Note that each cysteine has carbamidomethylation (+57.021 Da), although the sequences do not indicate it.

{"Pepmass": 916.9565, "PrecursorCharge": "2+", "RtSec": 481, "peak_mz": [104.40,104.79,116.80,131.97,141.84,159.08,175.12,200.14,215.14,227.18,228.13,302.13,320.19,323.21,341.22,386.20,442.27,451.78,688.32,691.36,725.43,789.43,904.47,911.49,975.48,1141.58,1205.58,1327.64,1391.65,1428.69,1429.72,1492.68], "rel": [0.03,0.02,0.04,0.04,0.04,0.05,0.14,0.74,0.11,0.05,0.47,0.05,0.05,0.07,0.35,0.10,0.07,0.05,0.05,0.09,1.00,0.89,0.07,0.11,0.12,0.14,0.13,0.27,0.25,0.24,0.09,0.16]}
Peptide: NLLTGETEADPEM(+15.99)IKR (very strong)
Modified residues: oxidation on M13
Formula: C76H129N21O29S
Theoretical neutral mass: 1831.8986 Da
Mass error: -0.1 ppm
Backbone bonds with an ion: 7 of 15
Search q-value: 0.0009
Neutral mass: 1831.898 Da
Peak assignments: 159.08 -> int TG; 175.12 -> y1+; 200.14 -> a2+; 215.14 -> int LT; 227.18 -> int LL; 228.13 -> b2+; 323.21 -> b3-H2O+; 341.22 -> b3+; 442.27 -> b4+; 725.43 -> y6-CH4SO+; 789.43 -> y6+; 975.48 -> y8+; 1141.58 -> y10-CH4SO+; 1205.58 -> y10+; 1327.64 -> y12-CH4SO+; 1391.65 -> y12+; 1428.69 -> y13-CH4SO+; 1492.68 -> y13+

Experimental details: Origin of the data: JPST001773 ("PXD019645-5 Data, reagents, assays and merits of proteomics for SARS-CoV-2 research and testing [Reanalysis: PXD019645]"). Proteins were subjected to digestion with trypsin. MS used: Orbitrap Fusion Lumos.